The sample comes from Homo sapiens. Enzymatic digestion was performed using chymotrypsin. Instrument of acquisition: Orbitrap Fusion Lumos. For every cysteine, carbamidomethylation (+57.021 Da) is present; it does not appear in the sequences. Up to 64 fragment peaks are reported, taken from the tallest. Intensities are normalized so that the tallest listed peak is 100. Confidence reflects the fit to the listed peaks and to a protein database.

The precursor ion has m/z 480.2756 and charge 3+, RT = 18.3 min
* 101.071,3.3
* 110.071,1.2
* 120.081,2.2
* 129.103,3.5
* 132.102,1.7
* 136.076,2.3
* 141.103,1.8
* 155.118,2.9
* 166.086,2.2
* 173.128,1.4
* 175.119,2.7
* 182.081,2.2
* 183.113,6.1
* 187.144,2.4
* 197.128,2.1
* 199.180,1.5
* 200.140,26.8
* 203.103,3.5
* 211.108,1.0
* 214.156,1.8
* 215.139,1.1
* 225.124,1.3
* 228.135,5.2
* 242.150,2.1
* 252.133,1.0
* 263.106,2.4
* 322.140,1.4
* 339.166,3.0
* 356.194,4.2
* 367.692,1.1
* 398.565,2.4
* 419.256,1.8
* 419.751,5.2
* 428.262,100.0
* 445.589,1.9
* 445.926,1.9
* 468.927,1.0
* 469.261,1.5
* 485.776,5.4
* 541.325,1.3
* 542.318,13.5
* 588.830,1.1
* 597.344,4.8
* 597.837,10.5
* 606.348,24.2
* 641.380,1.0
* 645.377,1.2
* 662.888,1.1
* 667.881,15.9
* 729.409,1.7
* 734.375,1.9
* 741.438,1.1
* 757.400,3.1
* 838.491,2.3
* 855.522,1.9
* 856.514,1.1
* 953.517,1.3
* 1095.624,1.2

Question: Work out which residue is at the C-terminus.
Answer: Arginine, R.

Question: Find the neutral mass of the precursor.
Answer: That works out to 1437.805 Da: (m/z − 1.00728) × 3.

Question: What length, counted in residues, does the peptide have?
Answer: 12 residues long.

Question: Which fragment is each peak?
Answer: y1 +R 175.119 | y7 855.522 | y7^2+ 428.262 | y8^2+ +D 485.776 | y9^2+ +I 542.318 | y10^2+ +Q 606.348 | y11^2+ +L 662.888 | b2 +NL 228.135 | b3 +Q 356.194 | y4-NH3 541.325 | y6-NH3 741.438 | y7-NH3 838.491 | y7-H2O^2+ 419.256 | y7-NH3^2+ 419.751 | y8-NH3 953.517 | y10-H2O^2+ 597.344 | y10-NH3^2+ 597.837 | b2-NH3 211.108 | b3-NH3 339.166 | a2 200.140 | internal LQ-CO 214.156 | internal LQ 242.150 | Q immonium 101.071

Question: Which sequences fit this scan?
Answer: NLQIDPSIQRVR, probability 0.99

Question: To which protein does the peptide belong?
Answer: Keratin, type II cytoskeletal 5 (KRT5, P13647), residues 154 to 165.